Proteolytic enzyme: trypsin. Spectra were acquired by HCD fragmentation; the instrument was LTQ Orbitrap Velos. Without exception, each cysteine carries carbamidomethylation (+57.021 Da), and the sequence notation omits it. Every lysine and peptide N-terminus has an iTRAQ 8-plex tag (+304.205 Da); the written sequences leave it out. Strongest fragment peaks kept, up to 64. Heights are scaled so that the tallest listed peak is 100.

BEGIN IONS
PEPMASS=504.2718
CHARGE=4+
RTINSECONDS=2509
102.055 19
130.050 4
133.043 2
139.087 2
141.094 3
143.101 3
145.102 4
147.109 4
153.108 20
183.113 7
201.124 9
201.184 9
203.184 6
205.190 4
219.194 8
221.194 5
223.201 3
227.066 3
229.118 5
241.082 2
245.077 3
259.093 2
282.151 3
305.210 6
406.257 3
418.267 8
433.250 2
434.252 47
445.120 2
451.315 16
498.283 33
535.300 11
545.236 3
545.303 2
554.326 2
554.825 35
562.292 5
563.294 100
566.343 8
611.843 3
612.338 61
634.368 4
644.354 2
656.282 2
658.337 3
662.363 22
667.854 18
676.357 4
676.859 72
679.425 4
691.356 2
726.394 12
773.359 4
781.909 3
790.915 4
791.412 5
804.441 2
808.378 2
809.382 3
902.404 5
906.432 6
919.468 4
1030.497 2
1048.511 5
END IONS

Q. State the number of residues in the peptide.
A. A total of 11 residues.

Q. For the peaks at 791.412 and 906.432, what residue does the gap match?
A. A difference of 115.020 is observed; it matches aspartate (D), residue mass 115.027.

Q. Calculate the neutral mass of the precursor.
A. (m/z − 1.00728) × 4 = 2013.058 Da.

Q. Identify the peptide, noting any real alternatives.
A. EEVEDLCRLDK
Probability correct: 99%

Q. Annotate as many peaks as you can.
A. 563.294 b2; 676.859 y8 2+; 612.338 y7 2+; 434.252 b1; 554.825 y6 2+; 498.283 y5 2+; 662.363 b3; 102.055 imm(E); 667.854 y8-H2O 2+; 451.315 y1; 726.394 y9 2+; 535.300 a2; 201.124 internal EV-CO; 418.267 y4 2+; 566.343 y2; 906.432 b5; 305.210 whole tag; 791.412 b4; 229.118 internal EV; 634.368 a3; 790.915 y10 2+; 679.425 y3; 227.066 internal ED-H2O; 245.077 internal ED; 781.909 y10-H2O 2+; 406.257 a1; 133.043 imm(C(cam)); 644.354 b3-H2O

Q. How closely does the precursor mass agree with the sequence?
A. Against the calculated m/z of 504.2738, the error is -4.0 ppm.